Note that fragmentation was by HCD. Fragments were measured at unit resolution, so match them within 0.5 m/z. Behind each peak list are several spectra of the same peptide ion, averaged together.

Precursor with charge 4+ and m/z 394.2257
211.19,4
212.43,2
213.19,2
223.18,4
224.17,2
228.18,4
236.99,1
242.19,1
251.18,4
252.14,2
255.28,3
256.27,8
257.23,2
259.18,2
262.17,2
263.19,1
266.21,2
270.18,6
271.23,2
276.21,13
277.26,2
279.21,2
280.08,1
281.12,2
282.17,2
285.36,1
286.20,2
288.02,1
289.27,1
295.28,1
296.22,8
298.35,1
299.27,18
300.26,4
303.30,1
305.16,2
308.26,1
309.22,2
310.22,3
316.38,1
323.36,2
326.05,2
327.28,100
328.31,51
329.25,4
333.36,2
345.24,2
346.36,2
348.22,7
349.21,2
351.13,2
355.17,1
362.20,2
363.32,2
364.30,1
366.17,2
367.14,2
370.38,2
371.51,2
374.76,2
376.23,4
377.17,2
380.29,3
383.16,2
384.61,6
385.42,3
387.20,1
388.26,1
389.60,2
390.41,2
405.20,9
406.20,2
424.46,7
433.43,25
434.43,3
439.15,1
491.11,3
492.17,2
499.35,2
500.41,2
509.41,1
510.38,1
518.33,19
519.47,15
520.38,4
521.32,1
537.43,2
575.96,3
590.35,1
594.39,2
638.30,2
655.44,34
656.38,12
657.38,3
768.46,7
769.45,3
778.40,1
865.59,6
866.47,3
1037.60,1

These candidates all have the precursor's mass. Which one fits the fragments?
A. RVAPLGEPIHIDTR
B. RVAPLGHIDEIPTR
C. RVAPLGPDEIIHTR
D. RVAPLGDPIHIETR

D

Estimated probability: 0.99
Peaks accounted for: a2 at 228.18, b2 at 256.27, y2 at 276.21, a3 at 299.27, b3-17 at 310.22, b3 at 327.28, y3 at 405.20, y3 iso1 at 406.20, y7^2 at 433.43, y4 at 518.33, y10^2 at 575.96, b6 at 594.39, y5 at 655.44, y5 iso1 at 656.38, y6 at 768.46, y6 iso1 at 769.45, y7 at 865.59, y7 iso1 at 866.47